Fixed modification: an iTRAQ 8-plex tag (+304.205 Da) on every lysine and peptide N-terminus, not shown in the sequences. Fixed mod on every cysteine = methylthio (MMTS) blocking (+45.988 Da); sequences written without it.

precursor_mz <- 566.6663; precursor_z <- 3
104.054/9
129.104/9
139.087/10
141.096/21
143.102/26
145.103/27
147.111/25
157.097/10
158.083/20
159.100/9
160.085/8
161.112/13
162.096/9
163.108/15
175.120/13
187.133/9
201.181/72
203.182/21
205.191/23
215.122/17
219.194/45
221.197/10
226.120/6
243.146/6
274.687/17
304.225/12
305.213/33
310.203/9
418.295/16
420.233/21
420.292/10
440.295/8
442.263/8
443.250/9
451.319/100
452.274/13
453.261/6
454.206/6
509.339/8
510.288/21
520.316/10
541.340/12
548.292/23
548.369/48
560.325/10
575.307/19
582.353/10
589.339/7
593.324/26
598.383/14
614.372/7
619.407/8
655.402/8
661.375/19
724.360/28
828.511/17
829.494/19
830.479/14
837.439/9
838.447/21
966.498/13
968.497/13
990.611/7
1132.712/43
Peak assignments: 104.05: immonium M | 274.69: y2++ | 305.21: tag ion | 310.20: y3++ | 451.32: y1 | 548.37: y2 | 575.31: b3-H2O | 593.32: b3 | 619.41: y3 | 724.36: b4 | 837.44: b5 | 966.50: b6
Best hit: SNSMLELAPK
Confidence: probable, 90%
Mods: only the fixed ones | Chemical formula: C60[13C]14H128N18[15N]2O22S | Bonds covered: 7 of 9 | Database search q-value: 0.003 | Source protein: Cingulin (CGN, Q9P2M7) | Protein positions: 153-162

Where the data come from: Source organism: Homo sapiens. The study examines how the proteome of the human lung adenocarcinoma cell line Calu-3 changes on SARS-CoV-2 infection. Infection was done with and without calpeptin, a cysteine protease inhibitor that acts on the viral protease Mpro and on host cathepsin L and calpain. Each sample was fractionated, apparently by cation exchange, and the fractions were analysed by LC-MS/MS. Experimental condition: strain: Calu-3; material: cells. Digestion was done with trypsin. Analysis was carried out on TripleTOF 5600.